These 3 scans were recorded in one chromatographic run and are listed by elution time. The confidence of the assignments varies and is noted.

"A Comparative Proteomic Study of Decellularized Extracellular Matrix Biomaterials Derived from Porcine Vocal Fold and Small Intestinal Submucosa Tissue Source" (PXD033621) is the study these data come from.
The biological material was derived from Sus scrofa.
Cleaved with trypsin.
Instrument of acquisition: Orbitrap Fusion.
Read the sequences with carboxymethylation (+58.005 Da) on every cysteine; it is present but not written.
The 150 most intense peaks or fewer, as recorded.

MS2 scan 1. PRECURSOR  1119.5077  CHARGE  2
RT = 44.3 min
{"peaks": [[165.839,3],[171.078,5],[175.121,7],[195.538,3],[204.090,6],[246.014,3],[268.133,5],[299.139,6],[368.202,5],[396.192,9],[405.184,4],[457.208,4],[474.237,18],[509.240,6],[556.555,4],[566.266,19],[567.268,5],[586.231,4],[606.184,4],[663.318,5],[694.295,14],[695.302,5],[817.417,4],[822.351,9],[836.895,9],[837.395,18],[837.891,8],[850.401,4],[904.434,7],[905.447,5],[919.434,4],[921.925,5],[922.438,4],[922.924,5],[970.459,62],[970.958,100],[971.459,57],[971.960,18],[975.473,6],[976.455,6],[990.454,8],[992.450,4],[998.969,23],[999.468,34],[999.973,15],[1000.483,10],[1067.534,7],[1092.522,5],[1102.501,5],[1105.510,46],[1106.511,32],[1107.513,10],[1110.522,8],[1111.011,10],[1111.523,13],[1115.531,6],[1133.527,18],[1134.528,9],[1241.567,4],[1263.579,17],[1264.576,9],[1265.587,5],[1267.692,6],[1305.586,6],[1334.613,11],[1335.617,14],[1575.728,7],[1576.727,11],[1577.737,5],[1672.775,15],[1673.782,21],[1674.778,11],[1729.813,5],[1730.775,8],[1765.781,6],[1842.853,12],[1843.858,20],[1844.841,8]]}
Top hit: no reliable match

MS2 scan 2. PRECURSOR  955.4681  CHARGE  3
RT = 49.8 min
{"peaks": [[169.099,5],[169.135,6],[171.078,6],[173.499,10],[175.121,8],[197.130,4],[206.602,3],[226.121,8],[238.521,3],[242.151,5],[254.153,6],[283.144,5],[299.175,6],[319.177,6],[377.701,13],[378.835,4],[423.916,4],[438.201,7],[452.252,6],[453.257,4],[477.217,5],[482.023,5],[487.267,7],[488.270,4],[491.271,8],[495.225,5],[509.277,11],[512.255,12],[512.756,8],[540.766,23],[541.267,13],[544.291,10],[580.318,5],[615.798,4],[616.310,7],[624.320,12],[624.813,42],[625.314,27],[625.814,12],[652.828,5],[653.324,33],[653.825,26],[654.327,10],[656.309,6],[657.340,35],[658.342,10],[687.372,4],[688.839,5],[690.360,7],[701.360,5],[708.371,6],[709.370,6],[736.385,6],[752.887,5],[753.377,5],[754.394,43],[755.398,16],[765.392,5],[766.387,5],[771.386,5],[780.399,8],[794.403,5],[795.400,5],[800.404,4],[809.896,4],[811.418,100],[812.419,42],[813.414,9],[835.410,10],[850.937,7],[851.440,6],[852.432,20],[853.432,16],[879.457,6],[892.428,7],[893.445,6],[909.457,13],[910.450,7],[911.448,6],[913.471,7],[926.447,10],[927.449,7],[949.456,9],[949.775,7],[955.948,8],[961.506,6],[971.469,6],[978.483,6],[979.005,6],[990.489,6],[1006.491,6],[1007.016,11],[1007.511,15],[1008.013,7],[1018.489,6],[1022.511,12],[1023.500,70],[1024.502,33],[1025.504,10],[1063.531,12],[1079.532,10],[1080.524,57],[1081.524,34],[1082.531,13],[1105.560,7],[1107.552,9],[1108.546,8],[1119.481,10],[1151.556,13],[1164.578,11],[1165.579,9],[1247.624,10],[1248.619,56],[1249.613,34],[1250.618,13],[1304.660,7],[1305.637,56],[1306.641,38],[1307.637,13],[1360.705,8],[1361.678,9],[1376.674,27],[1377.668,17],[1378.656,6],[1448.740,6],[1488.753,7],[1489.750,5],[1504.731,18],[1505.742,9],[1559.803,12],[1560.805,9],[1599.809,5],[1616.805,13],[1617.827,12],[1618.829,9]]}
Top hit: unidentified

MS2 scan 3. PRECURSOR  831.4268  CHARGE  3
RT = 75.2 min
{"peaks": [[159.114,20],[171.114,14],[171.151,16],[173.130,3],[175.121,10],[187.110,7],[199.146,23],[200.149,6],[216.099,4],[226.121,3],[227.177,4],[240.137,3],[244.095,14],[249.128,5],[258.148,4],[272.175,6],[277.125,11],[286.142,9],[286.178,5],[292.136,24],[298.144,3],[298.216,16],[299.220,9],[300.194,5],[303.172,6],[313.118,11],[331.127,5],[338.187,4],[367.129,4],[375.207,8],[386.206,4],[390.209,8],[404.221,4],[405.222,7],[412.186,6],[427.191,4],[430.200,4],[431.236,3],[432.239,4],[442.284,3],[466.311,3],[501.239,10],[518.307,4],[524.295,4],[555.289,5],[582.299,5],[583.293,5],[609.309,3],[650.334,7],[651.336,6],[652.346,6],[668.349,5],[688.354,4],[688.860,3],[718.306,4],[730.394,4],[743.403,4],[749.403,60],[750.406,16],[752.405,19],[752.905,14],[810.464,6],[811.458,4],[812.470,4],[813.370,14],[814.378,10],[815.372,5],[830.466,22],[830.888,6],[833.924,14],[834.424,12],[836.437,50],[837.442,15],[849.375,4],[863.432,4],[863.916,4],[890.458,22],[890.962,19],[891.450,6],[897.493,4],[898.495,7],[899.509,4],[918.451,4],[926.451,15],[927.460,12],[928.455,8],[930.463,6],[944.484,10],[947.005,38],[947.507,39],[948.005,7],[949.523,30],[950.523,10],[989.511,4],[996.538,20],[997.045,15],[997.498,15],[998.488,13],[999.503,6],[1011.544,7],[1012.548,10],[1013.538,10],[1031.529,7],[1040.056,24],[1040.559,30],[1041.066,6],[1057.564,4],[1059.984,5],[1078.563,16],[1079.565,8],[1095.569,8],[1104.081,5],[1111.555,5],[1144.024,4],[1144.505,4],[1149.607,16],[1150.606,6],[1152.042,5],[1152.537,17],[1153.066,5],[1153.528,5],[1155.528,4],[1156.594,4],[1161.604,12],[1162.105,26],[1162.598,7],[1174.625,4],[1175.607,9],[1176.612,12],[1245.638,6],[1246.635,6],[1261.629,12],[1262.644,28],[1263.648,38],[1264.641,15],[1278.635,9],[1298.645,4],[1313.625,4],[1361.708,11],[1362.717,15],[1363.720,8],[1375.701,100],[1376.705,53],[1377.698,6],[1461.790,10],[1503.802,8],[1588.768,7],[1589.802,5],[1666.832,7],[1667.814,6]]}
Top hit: AVDQSVLLM[Dioxidation]KPEAELSPQSVYR
Certainty: highly likely
Theoretical neutral mass: 2491.2628 Da | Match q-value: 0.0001 | Residues the ladder does not order: A1-V2, P17-Q18, S19-V20
Fragment annotation:
- y1, 175.121
- y2, 338.187
- y4, 524.295
- y6, 749.403
- y6²⁺, 375.207
- y7, 836.437
- y8, 949.523
- y9, 1078.563
- y10, 1149.607
- y11, 1278.635
- y12, 1375.701
- y12²⁺, 688.354
- y13, 1503.802
- y13²⁺, 752.405
- y14, 1666.832
- y14²⁺, 833.924
- y15²⁺, 890.458
- y16²⁺, 947.005
- y17²⁺, 996.538
- y18²⁺, 1040.056
- y19²⁺, 1104.081
- y20²⁺, 1161.604
- b2, 171.114
- b3, 286.142
- b5, 501.239
- b9, 989.511
- y11-NH3, 1261.629
- y13-H2O²⁺, 743.403
- y18-NH3²⁺, 1031.529
- y19-NH3²⁺, 1095.569
- b6-H2O, 582.299
- a3, 258.148
- internal-SV-CO, 159.114
- internal-SV, 187.110
- internal-QS, 216.099
- internal-PQ, 226.121
- internal-LL, 227.177
- internal-DQ, 244.095
- internal-LM[Dioxidation]-CO, 249.128
- internal-LM[Dioxidation], 277.125
- internal-M[Dioxidation]K, 292.136
- internal-PEA, 298.144
- internal-SVL, 300.194
- internal-DQS-H2O, 313.118
- internal-DQS, 331.127
- internal-LLM[Dioxidation], 390.209
- internal-LM[Dioxidation]K, 405.222
- internal-VDQS, 430.200
- internal-LLM[Dioxidation]K, 518.307
- y12²⁺ 13C, 688.860
- y6 13C, 750.406
- y13²⁺ 13C, 752.905
- y14²⁺ 13C, 834.424
- y7 13C, 837.442
- y15²⁺ 13C, 890.962
- y16²⁺ 13C, 947.507
- y16²⁺ 13C2, 948.005
- y8 13C, 950.523
- y17²⁺ 13C, 997.045
- y18²⁺ 13C, 1040.559
- y18²⁺ 13C2, 1041.066
- y9 13C, 1079.565
- y10 13C, 1150.606
- y20²⁺ 13C, 1162.105
- y20²⁺ 13C2, 1162.598
- y12 13C, 1376.705
- y12 13C2, 1377.698